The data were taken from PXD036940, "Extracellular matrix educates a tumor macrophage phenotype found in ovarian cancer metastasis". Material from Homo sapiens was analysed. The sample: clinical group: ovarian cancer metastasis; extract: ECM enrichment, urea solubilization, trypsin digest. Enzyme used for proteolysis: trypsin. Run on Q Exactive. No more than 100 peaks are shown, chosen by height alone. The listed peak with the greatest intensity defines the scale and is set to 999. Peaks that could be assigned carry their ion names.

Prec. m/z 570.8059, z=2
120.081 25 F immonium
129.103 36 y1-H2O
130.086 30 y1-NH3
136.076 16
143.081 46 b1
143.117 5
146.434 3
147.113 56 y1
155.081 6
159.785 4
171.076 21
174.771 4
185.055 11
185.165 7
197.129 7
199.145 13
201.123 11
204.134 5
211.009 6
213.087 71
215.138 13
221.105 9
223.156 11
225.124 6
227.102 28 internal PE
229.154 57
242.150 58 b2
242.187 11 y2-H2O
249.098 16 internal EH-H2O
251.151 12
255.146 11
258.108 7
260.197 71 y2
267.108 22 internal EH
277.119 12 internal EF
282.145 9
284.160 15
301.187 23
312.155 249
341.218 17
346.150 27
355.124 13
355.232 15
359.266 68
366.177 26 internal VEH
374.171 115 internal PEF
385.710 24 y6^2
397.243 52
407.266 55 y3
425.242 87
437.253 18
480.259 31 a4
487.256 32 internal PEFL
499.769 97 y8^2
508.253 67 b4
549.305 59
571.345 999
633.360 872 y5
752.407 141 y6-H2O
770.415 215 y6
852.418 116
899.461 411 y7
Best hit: (+43.01)-VVEHPEFLK (prob. 0.90)
Formula: C53H81N13O15
Calculated mass: 1139.5975 Da
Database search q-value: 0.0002
Observed mass: 1139.597 Da
Order not shown by the fragments: P5-E6